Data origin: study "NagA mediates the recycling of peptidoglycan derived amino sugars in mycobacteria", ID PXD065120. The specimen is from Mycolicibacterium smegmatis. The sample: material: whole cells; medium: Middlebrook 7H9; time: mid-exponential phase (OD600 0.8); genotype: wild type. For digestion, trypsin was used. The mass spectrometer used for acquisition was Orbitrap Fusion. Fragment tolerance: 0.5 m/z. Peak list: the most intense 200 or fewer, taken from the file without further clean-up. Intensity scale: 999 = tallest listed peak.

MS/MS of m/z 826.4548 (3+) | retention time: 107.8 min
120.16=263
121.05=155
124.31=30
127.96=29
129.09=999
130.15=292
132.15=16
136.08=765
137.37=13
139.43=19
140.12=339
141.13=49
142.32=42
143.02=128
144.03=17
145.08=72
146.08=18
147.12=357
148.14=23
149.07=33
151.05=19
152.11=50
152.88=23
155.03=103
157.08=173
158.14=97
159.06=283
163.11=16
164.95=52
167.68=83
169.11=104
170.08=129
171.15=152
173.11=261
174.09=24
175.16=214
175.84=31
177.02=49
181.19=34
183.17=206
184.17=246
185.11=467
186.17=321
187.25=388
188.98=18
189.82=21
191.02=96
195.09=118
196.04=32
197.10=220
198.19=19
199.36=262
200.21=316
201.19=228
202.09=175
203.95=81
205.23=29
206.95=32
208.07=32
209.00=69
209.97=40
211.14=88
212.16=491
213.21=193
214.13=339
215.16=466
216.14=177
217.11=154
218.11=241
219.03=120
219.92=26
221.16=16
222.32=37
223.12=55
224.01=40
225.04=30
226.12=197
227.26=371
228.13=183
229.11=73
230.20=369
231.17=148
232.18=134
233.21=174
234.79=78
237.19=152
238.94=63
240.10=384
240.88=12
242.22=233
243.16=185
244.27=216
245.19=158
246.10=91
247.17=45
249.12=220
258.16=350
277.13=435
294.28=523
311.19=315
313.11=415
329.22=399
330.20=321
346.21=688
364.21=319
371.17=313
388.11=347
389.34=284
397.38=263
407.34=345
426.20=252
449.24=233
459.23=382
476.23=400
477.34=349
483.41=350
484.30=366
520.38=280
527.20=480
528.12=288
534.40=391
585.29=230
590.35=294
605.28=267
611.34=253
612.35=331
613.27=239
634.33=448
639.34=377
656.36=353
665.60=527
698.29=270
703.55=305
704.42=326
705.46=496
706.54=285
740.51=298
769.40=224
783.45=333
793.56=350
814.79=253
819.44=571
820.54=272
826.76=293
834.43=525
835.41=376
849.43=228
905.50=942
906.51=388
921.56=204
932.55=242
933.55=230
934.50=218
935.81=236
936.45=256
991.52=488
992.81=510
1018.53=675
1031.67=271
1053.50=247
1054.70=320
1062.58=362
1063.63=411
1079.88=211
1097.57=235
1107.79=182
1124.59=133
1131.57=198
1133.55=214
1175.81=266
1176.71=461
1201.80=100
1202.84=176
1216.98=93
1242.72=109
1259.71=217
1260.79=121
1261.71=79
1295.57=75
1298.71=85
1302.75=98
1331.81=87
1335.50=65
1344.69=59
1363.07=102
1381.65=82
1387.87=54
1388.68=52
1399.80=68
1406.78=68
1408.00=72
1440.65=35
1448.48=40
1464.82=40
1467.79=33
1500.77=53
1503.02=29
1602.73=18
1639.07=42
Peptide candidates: {"QTTYLLEKLQQLLAEAGTSLEK": "99%"}
Calculated mass: 2476.3425 Da
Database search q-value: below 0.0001
Protein: Endoribonuclease L-PSP family protein (MSMEG_6875, A0R7D9)
Taxon: Mycolicibacterium smegmatis
Observed mass: 2476.343 Da
Matched peaks: y1 at 147.12, y3++ at 195.09, y4 at 476.23, y6 at 634.33, y7 at 705.46, y8 at 834.43, y9 at 905.50, y10 at 1018.53, y11 at 1131.57, y12 at 1259.71, y13 at 1387.87, y14 at 1500.77, y18++ at 992.81, y20++ at 1124.59, b2 at 230.20, b7 at 849.43, y1-H2O at 129.09, b3-H2O at 313.11, Imm-Y at 136.08, y7 M+1 at 706.54, y9 M+1 at 906.51, y12 M+1 at 1260.79, y13 M+1 at 1388.68